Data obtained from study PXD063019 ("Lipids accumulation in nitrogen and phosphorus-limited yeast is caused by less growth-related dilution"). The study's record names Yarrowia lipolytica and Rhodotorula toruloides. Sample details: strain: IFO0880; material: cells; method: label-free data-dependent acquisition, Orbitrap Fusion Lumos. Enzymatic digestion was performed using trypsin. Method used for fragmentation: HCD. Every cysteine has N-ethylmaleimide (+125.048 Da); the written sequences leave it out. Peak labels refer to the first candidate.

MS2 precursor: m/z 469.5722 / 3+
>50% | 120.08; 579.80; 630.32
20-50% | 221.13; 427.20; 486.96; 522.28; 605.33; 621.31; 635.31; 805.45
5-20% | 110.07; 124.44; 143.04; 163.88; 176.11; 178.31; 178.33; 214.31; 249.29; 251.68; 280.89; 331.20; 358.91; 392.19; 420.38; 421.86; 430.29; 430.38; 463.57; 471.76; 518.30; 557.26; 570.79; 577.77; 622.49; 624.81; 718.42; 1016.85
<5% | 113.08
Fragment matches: 110.07 H immonium, 120.08 F immonium, 221.13 a(2), 463.57 precursor-H2O 3+, 471.76 y(8) 2+, 518.30 y(4), 522.28 y(9) 2+, 570.79 y(10)-H2O 2+, 579.80 y(10) 2+, 605.33 y(5), 621.31 y(11)-H2O 2+, 630.32 y(11) 2+, 718.42 y(6), 805.45 y(7)
Suggested sequence: FTDTHSLSQSRK, 0.99
PTMs: none; Molecular formula: C59H95N19O21; Mass error: -0.2 ppm; Share of listed intensity explained: 64%; Backbone bonds with an ion: 8 of 11